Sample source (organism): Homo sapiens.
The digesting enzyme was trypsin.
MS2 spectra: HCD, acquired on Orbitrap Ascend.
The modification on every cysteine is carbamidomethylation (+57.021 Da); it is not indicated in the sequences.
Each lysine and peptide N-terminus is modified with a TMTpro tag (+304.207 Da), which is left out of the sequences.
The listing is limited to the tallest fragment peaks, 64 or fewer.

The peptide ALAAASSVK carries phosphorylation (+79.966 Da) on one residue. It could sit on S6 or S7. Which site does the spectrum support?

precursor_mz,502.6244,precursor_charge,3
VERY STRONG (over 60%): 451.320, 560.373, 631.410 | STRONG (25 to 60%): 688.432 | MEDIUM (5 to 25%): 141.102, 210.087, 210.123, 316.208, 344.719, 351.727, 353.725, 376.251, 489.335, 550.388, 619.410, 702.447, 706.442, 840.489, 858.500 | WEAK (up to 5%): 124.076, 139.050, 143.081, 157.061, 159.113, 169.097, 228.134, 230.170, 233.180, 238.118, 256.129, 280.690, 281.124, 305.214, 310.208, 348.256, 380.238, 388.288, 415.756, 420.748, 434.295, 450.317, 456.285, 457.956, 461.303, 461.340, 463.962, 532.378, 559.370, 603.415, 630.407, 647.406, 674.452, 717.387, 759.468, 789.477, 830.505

Ion(s) y3 at 717.387 and b6 at 789.477: match for S7, no match for S6. The modified site is S7, giving ALAAASS(+79.97)VK.

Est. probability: 99%
What each peak is:
y1	451.320
b4	631.410
b3	560.373
b5	702.447
b2	489.335
b7-H3PO4	858.500
y4-H3PO4(2+)	353.725
y2	550.388
y3-H3PO4	619.410
b1	376.251
y4-H3PO4	706.442
tag ion	305.214
y3-H3PO4(2+)	310.208
a4	603.415
b6	789.477
a5	674.452
int. AA	143.081
a1	348.256
a3	532.378
y3	717.387
y1-NH3	434.295
a2	461.340